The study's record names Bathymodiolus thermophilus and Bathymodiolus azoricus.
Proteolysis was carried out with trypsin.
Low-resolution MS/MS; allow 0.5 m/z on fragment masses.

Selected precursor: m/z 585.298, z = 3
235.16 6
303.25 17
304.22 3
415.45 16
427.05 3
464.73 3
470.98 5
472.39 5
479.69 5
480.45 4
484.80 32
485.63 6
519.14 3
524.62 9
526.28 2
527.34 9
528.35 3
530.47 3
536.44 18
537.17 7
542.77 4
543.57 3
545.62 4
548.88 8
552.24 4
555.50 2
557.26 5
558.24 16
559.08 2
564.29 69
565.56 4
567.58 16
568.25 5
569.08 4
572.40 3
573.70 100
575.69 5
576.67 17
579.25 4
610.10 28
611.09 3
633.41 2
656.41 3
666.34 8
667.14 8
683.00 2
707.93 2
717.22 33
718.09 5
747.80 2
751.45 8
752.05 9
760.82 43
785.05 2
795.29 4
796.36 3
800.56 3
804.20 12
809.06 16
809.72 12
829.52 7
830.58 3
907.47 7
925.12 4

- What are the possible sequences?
  M[Oxidation]SSTLFLEPVSQDKR - 99%

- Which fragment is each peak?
  235.16 b2, 303.25 y2, 415.45 y7++, 527.34 y9-H2O++, 610.10 y10++, 633.41 y5, 717.22 y12++, 760.82 y13++, 804.20 y14++, 829.52 y7, 830.58 y7 13C

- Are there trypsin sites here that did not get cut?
  Yes; the enzyme missed 1, after K14.

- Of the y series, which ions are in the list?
  y2, y5, y7, y10, y12, y13 and y14.

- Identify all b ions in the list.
  b2.